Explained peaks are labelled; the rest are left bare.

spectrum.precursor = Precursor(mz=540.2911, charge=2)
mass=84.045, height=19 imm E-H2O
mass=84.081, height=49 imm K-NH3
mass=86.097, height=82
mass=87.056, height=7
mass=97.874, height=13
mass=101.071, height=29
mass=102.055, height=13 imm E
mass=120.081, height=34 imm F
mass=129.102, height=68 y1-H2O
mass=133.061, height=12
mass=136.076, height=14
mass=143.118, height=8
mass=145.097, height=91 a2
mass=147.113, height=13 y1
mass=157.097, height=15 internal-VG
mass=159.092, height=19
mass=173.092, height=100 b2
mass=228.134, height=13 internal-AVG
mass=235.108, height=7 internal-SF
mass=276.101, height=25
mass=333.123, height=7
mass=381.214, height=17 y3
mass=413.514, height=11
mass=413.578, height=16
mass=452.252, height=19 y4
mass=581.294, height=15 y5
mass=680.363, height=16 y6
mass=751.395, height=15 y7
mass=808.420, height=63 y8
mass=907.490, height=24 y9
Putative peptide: TAVGAVEASFK
Estimated confidence: confident
Other possibilities: none in contention
Modified residues: none
Molecular formula: C48H78N12O16
Error: +1.6 ppm
Bond coverage: 8 of 10
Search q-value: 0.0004
Order not fixed by the main ion series: T1-A2, S9-F10

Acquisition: Organism: Homo sapiens. Sample details: material: neutrophil extracellular trap proteins (nuclease-released); treatment: PMA (phorbol 12-myristate 13-acetate); dose: 50 nM; time: 4 h stimulation; medium: RPMI 1640 with 2% human AB serum. Proteolysis was carried out with trypsin. Instrument | Q Exactive.